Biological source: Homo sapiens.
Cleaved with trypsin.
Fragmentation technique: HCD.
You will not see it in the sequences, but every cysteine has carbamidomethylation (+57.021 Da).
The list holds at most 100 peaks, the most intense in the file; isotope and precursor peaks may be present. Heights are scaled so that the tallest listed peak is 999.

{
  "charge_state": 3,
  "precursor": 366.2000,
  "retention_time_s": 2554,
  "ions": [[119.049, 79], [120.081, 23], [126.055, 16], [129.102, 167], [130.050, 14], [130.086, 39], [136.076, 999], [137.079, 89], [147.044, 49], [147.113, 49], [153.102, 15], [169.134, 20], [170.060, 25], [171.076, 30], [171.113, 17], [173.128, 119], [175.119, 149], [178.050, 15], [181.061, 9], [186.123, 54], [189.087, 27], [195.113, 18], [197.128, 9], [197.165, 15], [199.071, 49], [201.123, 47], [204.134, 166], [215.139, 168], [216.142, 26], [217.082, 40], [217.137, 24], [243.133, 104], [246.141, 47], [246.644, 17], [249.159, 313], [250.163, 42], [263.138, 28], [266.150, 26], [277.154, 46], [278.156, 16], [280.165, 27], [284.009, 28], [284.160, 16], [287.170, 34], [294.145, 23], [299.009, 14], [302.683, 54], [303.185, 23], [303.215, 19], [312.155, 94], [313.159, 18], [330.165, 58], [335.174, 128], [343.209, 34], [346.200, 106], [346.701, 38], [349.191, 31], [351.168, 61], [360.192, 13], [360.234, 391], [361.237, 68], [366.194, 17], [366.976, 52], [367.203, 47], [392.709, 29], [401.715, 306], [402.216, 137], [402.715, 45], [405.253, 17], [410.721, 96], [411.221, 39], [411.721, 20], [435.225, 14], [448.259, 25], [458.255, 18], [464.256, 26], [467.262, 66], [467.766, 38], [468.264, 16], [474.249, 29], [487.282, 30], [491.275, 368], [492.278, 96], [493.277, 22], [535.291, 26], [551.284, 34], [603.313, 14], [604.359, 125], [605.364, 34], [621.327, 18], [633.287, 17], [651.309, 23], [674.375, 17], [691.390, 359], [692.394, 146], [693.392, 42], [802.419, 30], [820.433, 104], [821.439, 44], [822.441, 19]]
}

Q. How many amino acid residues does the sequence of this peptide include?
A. Residues: 9.

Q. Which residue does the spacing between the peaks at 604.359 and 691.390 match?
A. The residue mass of serine (S) is 87.032, which matches the gap of 87.031.

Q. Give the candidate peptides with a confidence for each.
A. YLESLMGKR (99%)

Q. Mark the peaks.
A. 136.076 = immonium Y, 137.079 = immonium Y 13C, 173.128 = SL-CO internal, 175.119 = y1, 186.123 = GK internal, 189.087 = ES-CO internal, 199.071 = ES-H2O internal, 201.123 = SL internal, 215.139 = LE-CO internal, 216.142 = LE-CO internal 13C, 217.082 = ES internal, 243.133 = LE internal, 246.141 = y4²⁺, 246.644 = y4²⁺ 13C, 249.159 = a2, 250.163 = a2 13C, 277.154 = b2, 278.156 = b2 13C, 302.683 = y5²⁺, 303.185 = y5²⁺ 13C, 303.215 = y2, 312.155 = LES-H2O internal, 313.159 = LES-H2O internal 13C, 330.165 = LES internal, 343.209 = y3-NH3, 346.200 = y6²⁺, 346.701 = y6²⁺ 13C, 360.192 = prec-H2O³⁺, 360.234 = y3, 361.237 = y3 13C, 401.715 = y7-H2O²⁺, 402.216 = y7-H2O²⁺ 13C, 402.715 = y7-H2O²⁺ 13C2, 410.721 = y7²⁺, 411.221 = y7²⁺ 13C, 411.721 = y7²⁺ 13C2, 458.255 = y8-H2O²⁺, 467.262 = y8²⁺, 467.766 = y8²⁺ 13C, 468.264 = y8²⁺ 13C2, 474.249 = y4-NH3, 491.275 = y4, 492.278 = y4 13C, 493.277 = y4 13C2, 604.359 = y5, 605.364 = y5 13C, 691.390 = y6, 692.394 = y6 13C, 693.392 = y6 13C2, 802.419 = y7-H2O, 820.433 = y7, 821.439 = y7 13C, 822.441 = y7 13C2

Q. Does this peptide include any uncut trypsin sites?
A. 1 (after K8).

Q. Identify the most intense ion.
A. m/z 136.076, ion immonium Y, the immonium ion of tyrosine.

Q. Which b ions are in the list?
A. b2.